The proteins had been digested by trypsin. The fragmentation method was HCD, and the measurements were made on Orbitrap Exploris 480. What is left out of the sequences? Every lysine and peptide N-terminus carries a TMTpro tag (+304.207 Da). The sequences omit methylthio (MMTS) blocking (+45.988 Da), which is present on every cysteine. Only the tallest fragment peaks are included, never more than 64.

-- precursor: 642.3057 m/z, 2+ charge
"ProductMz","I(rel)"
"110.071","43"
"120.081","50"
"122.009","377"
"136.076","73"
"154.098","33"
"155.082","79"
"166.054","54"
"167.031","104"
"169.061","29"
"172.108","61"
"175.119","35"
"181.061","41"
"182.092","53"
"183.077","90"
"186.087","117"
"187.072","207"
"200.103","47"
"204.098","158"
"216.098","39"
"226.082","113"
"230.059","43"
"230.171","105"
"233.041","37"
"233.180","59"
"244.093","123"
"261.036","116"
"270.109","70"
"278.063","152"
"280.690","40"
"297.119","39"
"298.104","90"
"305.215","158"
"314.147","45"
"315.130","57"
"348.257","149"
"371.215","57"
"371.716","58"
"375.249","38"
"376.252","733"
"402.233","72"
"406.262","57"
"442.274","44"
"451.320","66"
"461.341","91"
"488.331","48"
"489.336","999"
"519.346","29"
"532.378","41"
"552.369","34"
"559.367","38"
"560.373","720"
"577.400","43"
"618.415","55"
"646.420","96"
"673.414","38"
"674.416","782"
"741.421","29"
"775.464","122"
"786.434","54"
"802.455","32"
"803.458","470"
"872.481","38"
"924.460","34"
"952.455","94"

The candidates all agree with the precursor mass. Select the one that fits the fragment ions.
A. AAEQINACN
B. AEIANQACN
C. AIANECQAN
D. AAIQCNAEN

C, namely AIANECQAN.

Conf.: 0.99
Interpreted peaks: 172.108 int(QA-CO), 186.087 y2-H2O, 187.072 y2-NH3, 200.103 int(QA), 204.098 y2, 216.098 int(NE-CO), 226.082 int(NE-H2O), 244.093 int(NE), 278.063 int(CQ), 305.215 intact tag, 314.147 y3-H2O, 315.130 y3-NH3, 348.257 a1, 376.252 b1, 461.341 a2, 489.336 b2, 532.378 a3, 560.373 b3, 646.420 a4, 674.416 b4, 775.464 a5, 786.434 b5-NH3, 803.458 b5, 924.460 a6, 952.455 b6